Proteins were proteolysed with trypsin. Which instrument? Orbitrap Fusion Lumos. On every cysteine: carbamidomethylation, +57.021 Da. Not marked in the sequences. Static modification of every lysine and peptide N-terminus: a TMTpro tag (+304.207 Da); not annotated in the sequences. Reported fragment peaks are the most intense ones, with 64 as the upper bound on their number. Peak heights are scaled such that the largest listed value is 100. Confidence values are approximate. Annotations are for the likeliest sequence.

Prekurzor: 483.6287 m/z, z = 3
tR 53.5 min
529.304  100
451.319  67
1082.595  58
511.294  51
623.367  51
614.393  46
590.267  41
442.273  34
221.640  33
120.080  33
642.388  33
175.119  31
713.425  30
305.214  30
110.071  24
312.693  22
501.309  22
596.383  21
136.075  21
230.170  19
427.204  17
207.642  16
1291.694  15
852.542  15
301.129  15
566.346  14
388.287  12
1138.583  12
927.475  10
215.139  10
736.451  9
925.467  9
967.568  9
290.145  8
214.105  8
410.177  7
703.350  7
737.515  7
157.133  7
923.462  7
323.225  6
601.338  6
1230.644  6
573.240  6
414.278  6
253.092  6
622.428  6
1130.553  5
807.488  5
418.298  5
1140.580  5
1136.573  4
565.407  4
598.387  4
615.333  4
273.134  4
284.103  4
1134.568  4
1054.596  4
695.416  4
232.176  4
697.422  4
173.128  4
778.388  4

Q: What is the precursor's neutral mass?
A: That works out to 1447.864 Da: (m/z − 1.00728) × 3.

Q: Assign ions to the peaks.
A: y1 451.319 | y2 566.346 | y3 623.367 | y4 736.451 | y5 807.488 | b1 442.273 | b1++ 221.640 | b2 529.304 | b3 642.388 | b4 713.425 | b2-H2O 511.294 | b3-H2O++ 312.693 | b4-H2O 695.416 | a1 414.278 | a2 501.309 | a3 614.393 | H immonium 110.071 | whole tag 305.214

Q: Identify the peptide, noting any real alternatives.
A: HSLAIGDK
Confidence: secure